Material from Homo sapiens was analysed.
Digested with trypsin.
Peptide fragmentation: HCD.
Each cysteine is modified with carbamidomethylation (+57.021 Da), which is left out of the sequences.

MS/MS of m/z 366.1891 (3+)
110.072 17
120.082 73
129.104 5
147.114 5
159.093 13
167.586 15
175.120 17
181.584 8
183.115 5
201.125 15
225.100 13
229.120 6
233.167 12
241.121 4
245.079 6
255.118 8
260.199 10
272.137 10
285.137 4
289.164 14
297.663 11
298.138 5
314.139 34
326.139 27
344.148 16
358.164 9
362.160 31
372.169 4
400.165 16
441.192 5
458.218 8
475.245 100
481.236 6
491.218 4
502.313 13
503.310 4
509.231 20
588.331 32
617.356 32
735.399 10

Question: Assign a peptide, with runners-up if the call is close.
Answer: HSHFIWNR - 99%

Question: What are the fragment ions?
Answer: y1 (175.120), y2 (289.164), y3 (475.245), y4 (588.331), y5 (735.399), b2 (225.100), b3 (362.160), b3 2+ (181.584), b4 (509.231), b4 2+ (255.118), y2-NH3 (272.137), y3-NH3 (458.218), b3-H2O (344.148), b4-H2O (491.218), a4 (481.236), int(HF) (285.137), int(SHF) (372.169), imm. H (110.072), imm. F (120.082), imm. W (159.093)

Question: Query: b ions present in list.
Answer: b2, b3 and b4.

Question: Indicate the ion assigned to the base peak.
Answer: That's y3 at m/z 475.245, in other words the last 3 residues (WNR), charge 1+.